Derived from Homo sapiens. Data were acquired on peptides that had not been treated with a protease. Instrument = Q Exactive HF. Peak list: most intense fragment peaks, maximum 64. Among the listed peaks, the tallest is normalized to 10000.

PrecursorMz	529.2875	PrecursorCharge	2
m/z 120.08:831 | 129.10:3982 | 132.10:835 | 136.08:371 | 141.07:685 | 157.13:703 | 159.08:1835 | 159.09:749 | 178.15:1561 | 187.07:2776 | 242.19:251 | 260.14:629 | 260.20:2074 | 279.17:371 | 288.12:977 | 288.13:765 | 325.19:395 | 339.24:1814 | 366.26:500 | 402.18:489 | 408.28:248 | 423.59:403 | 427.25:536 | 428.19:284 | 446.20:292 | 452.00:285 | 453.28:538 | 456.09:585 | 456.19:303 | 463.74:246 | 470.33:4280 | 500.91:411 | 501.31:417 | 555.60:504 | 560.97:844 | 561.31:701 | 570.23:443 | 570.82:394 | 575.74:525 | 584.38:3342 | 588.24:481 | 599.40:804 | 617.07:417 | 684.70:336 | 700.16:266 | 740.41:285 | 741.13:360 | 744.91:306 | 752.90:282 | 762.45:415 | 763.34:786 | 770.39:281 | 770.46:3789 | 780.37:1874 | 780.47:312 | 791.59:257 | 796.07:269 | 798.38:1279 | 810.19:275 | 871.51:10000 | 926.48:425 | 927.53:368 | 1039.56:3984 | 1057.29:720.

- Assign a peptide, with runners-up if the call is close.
  GETWNPLKL
Confidence: very high

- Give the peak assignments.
  871.51	y7
470.33	y4
770.46	y6
584.38	y5
187.07	b2
260.20	y2
780.37	b7-H2O
159.08	a2
339.24	int. PLK
798.38	b7
288.12	b3
132.10	y1
288.13	int. TW
159.09	imm(W)
260.14	int. TW-CO
453.28	int. NPLK
427.25	y7-H2O²⁺
402.18	int. TWN
588.24	b5
570.23	b5-H2O
926.48	b8
325.19	int. NPL
456.19	b4-H2O
770.39	a7
242.19	y2-H2O
463.74	b8²⁺

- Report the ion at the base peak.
  The peak at m/z 871.51 is y7: the last 7 residues (TWNPLKL), charge 1+.

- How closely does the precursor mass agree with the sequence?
  Theoretical m/z 529.2875; mass error 0.0 ppm.

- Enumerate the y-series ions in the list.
  y1, y2, y4, y5, y6 and y7.